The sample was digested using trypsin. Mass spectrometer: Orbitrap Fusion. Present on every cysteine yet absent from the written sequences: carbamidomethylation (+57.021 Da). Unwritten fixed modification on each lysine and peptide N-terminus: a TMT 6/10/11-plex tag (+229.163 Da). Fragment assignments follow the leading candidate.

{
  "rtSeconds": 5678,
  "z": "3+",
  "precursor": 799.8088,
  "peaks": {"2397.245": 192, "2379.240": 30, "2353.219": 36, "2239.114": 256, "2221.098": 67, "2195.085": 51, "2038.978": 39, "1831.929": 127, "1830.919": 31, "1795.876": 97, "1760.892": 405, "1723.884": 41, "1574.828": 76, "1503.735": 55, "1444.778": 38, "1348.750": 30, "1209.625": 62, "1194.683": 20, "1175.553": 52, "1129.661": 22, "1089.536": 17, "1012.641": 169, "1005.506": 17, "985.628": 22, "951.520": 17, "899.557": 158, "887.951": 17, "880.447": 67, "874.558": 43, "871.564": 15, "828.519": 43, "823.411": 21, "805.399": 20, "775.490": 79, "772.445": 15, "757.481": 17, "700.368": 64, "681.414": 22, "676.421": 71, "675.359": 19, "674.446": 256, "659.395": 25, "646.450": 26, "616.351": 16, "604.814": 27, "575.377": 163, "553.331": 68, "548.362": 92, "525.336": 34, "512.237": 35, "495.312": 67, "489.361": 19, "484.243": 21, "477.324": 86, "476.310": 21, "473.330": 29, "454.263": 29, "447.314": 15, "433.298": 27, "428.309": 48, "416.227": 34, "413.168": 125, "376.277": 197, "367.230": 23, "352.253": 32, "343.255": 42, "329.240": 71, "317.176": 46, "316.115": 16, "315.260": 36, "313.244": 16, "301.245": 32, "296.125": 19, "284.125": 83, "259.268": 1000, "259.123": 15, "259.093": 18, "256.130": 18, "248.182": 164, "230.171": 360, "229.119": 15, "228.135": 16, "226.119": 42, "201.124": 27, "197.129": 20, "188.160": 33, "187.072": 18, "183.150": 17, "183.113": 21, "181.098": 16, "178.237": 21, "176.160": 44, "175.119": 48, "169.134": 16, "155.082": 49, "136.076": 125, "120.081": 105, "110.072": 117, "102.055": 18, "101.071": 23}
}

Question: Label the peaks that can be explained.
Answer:
376.277 → y1
477.324 → y2
548.362 → y3
676.421 → y4
775.490 → y5
874.558 → y6
329.240 → b1
428.309 → b2
575.377 → b3
674.446 → b4
828.519 → b6
899.557 → b7
1012.641 → b8
659.395 → y4-NH3
757.481 → y5-H2O
301.245 → a1
646.450 → a4
871.564 → a7
226.119 → internal-PGA
284.125 → internal-PGE
316.115 → internal-GEE
413.168 → internal-PGEE
512.237 → internal-PGEEV
101.071 → imm(Q)
102.055 → imm(E)
120.081 → imm(F)
230.171 → whole tag

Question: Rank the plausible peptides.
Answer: VVFVPGALPGEEVVVQATK
Confidence: high, 99%
Could also be: -

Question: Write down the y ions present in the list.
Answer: y1, y2, y3, y4, y5 and y6.